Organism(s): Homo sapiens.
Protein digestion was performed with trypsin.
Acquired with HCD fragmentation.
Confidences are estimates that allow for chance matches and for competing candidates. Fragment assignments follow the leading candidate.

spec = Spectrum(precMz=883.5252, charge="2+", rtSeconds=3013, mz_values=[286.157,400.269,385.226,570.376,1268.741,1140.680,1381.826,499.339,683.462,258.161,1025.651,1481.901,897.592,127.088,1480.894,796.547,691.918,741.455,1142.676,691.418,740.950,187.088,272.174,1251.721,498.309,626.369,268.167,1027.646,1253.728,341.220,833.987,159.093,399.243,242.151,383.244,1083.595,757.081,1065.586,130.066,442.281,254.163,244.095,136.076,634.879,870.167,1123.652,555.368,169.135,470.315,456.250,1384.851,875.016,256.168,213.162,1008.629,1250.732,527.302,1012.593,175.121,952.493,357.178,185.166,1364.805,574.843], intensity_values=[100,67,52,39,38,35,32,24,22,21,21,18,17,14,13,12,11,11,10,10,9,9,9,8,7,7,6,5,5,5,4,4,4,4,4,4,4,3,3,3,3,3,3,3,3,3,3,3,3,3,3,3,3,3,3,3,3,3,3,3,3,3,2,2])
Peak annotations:
400.269: y3 +PRK
499.339: y4 +V
570.376: y5 +A
683.462: y6 +I
796.547: y7 +L
897.592: y8 +T
1025.651: y9 +Q
1140.680: y10 +D
1268.741: y11 +Q
634.879: y11^2+
1381.826: y12 +L
691.418: y12^2+
1480.894: y13 +V
740.950: y13^2+
833.987: y14^2+ +W
286.157: b2 +VW
385.226: b3 +V
498.309: b4 +L
626.369: b5 +Q
1083.595: b9
383.244: y3-NH3
1008.629: y9-NH3
1123.652: y10-NH3
1250.732: y11-H2O
1251.721: y11-NH3
1364.805: y12-NH3
952.493: b8-H2O
1065.586: b9-H2O
258.161: a2
470.315: a4
875.016: precursor-NH3^2+
185.166: internal-VL-CO
213.162: internal-VL
242.151: internal-LQ
244.095: internal-QD
254.163: internal-PR
268.167: internal-AVP
341.220: internal-VLQ
357.178: internal-LQD
399.243: internal-WVL
456.250: internal-VLQD
527.302: internal-WVLQ
159.093: imm(W)
691.918: y12^2+ iso1
741.455: y13^2+ iso1
1481.901: y13 iso1
Match: VWVLQDQTLIAVPRK, probability 0.99
PTMs: none
Elemental formula: C82H136N22O21
Precursor mass error: +6.1 ppm
Explained intensity: 88%
Cleavages seen: 12 of 14
Protein: Interleukin-36 alpha (IL36A, Q9UHA7)
Stretches of unproven order: P13-K15